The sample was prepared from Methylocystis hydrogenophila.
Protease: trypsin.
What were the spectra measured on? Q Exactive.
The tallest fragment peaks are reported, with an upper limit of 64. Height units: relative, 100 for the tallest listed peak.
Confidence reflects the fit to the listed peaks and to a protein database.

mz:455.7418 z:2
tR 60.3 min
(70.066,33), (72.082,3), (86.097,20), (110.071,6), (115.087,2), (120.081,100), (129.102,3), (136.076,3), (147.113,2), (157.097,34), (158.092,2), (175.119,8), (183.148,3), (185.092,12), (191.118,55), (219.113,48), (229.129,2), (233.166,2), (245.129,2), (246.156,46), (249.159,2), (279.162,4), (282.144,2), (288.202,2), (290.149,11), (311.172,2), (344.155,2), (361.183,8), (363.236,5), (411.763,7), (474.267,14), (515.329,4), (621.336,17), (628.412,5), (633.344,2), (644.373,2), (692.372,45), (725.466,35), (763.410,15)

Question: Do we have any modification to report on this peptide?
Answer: None to report.

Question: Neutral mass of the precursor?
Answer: Result 909.469 Da; calc: (m/z − 1.00728) × 2.

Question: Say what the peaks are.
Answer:
y1 +R	175.119
y2 +A	246.156
y3 +D	361.183
y4 +I	474.267
y5 +F	621.336
y5++	311.172
y6 +A	692.372
y7 +A	763.410
b2 +FA	219.113
b3 +A	290.149
y1-NH3	158.092
y2-NH3	229.129
y3-NH3	344.155
a2	191.118
imm. L/I	86.097
imm. F	120.081

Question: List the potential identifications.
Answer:
1) FAAFIDAR, probability 99%